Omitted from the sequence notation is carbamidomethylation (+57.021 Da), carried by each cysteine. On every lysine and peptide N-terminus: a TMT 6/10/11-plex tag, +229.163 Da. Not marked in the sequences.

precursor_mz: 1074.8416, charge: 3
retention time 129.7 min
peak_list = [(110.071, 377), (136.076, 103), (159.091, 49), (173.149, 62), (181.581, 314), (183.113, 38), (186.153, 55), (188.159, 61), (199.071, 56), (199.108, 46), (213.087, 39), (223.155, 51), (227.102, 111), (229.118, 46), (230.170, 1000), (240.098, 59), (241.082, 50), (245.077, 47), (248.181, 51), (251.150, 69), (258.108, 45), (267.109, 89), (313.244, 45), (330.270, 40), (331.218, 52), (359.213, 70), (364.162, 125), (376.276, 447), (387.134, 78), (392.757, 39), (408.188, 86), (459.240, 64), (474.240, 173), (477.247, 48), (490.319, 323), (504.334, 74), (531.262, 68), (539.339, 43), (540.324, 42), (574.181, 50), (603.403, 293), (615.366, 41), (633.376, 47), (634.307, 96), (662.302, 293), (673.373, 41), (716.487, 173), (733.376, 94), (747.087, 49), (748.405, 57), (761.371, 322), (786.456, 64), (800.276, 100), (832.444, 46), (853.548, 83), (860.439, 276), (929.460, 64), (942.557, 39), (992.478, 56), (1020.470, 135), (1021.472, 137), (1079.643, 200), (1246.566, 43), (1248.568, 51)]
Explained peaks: 376.28 is y1; 490.32 is y2; 603.40 is y3; 716.49 is y4; 853.55 is y5; 1079.64 is y7; 540.32 is y7^2; 359.21 is b1; 474.24 is b2; 531.26 is b3; 662.30 is b4; 761.37 is b5; 860.44 is b6; 1020.47 is b7; 1246.57 is b9; 331.22 is a1; 634.31 is a4; 733.38 is a5; 832.44 is a6; 992.48 is a7; 199.11 is internal-PE-CO; 223.16 is internal-HL-CO; 227.10 is internal-PE; 229.12 is internal-DI; 245.08 is internal-ED; 251.15 is internal-HL; 267.11 is internal-EH; 364.16 is internal-PEH; 387.13 is internal-CPE; 477.25 is internal-LPEH; 110.07 is imm H; 230.17 is tag ion; 1021.47 is b7 isotope
Candidates, best first:
- EDGMVVCPEMS(ph)EEDILPEHLINK | 99%
Modifications: phosphorylation on S11
Calculated monoisotopic mass: 3221.5101 Da
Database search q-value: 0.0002
Protein match: Protein SOC2, putative (PF3D7_1227500, Q8I5E3)
Residues: 740-762

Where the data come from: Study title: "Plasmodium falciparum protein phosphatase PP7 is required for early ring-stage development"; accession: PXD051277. Sample organism: Plasmodium falciparum 3D7. Peptides were generated by digestion with trypsin. Peptides were fragmented with HCD and the spectra were recorded on Orbitrap Eclipse.